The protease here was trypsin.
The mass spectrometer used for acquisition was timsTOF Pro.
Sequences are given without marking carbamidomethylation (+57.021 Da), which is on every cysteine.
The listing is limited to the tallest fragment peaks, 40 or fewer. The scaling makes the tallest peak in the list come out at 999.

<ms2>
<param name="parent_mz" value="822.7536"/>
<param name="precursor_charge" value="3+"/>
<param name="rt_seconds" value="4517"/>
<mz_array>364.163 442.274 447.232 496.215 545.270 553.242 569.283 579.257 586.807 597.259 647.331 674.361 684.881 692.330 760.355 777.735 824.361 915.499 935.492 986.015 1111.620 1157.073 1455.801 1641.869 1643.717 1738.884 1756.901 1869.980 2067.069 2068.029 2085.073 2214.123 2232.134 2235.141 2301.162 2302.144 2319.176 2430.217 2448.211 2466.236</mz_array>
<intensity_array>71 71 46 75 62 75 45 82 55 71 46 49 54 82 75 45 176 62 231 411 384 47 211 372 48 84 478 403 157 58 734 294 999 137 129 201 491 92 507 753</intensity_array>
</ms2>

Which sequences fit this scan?
FSFNTLDWSEKPVQLQVYHK
Confidence: confident, 99%

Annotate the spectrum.
y18 2232.134; p 2466.236; y17 2085.073; y19 2319.176; y14 1756.901; y16(2+) 986.015; y15 1869.980; y9 1111.620; y13 1641.869; y18-18 2214.123; y15(2+) 935.492; y12 1455.801; b19-18 2302.144; y17-18 2067.069; y19-18 2301.162; y14-18 1738.884; b6-18 692.330; b5-18 579.257; b4 496.215; b5 597.259; b3-18 364.163; y7 915.499; y17-17 2068.029; y11(2+) 684.881; y5 674.361; y3 447.232

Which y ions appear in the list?
y3, y5, y7, y9, y11, y12, y13, y14, y15, y16, y17, y18 and y19.

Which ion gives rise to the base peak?
m/z 2232.134 = y18; the last 18 residues (FNTLDWSEKPVQLQVYHK), charge 1+.

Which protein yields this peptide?
Alpha-2-macroglobulin-like protein 1 (LOC113058360, A0A6P6LEE5, Carassius auratus), residues 402 to 421 (shared; other genes: 7).

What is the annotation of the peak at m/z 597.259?
It is b5 at m/z 597.259: the first 5 residues (FSFNT), charge 1+.